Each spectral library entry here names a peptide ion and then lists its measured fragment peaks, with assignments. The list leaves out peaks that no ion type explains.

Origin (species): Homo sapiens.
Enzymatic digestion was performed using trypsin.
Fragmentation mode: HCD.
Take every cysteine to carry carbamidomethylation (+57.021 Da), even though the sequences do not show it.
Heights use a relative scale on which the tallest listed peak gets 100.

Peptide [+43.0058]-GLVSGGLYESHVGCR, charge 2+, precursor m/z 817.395
110.072	42	immonium H
136.076	15	immonium Y
175.119	11	y(1)
186.124	20	a(2)
214.119	100	b(2)
285.192	15	a(3)
294.156	63	internal HVG
313.187	27	b(3)
392.171	22	y(3)
491.239	12	y(4)
514.262	11	b(6)
628.298	11	y(5)
715.331	27	y(6)
844.375	14	y(7)
1007.441	17	y(8)
1234.566	12	y(11)
1321.597	20	y(12)
1322.598	20	y(12)+i
Confidence: 90%

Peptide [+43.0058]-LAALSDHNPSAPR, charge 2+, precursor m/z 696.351
157.097	39	b(1)
173.128	20	internal LS-CO
175.119	22	y(1)
201.124	22	internal LS
228.134	66	b(2)
272.174	19	y(2)
299.171	68	b(3)
527.293	62	y(5)
547.274	27	y(10)^2
582.790	24	y(11)^2
618.312	35	y(12)^2
641.337	35	y(6)
687.350	19	precursor-H2O^2
687.837	20	precursor-NH3^2
751.366	21	b(7)
778.394	53	y(7)
893.424	28	y(8)
980.456	100	y(9)
1093.537	38	y(10)
1164.580	23	y(11)
Confidence: 90%

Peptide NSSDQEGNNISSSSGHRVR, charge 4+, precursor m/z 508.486
157.061	3	internal SS-H2O
174.087	4	a(2)
175.071	1	internal SS
175.119	7	y(1)
185.056	1	b(2)-NH3
202.082	7	b(2)
244.092	3	internal DQ
331.124	2	internal SDQ
399.720	5	y(7)^2
404.139	3	b(4)
443.236	16	y(8)^2
477.747	5	y(9)-H2O^2
478.243	7	y(9)-NH3^2
486.752	100	y(9)^2
532.199	4	b(5)
543.294	16	y(10)^2
591.801	3	y(11)-NH3^2
600.317	12	y(11)^2
648.824	3	y(12)-NH3^2
657.334	4	y(12)^2
661.242	4	b(6)
677.336	5	y(13)-NH3^2
685.846	5	y(13)^2
741.857	3	y(14)-NH3^2
750.370	4	y(14)^2
832.309	3	b(8)
929.326	6	b(9)-NH3
946.350	5	b(9)
955.465	3	y(9)-NH3
Confidence: 99%

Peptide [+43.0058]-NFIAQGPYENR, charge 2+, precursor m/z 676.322
120.081	18	immonium F
136.076	18	immonium Y
158.056	61	b(1)
175.119	28	y(1)
277.129	16	a(2)
289.162	24	y(2)
305.124	94	b(2)
401.182	14	b(3)-NH3
418.207	29	b(3)
678.319	21	y(5)
735.342	66	y(6)
846.376	14	y(7)-NH3
863.401	29	y(7)
917.408	10	b(8)-NH3
934.437	100	b(8)
1047.519	21	y(9)
Confidence: 99%